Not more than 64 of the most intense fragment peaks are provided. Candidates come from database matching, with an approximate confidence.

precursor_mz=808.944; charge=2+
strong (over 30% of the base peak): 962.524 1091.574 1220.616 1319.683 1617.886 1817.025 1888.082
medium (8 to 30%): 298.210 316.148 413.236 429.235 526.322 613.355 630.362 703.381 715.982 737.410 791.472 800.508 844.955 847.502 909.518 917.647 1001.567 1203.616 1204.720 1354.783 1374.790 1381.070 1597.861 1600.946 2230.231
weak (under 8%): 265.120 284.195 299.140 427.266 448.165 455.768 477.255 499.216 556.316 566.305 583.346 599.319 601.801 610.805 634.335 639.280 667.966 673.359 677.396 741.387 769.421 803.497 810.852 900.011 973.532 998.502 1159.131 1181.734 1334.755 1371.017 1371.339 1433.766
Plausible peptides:
* LALVEEN(deam)GIFELLR, 40%
Fragment assignments:
ion	m/z
y(8)	962.524
y(10)	1220.616
y(11)	1319.683
y(9)	1091.574
y(7)	847.502
b(3)	298.210
internal ALVE	413.236
b(5)	526.322
y(5)	677.396
y(10)-H2O++	601.801
y(10)++	610.805
internal ALV	284.195

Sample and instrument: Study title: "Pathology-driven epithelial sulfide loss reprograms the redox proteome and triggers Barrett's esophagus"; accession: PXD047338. The sample was sourced from Homo sapiens. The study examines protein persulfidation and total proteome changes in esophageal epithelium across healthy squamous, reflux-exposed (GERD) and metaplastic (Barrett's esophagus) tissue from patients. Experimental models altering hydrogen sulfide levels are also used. Sample details: material: esophageal biopsy. Protease: trypsin. Spectra were acquired on timsTOF Pro 2.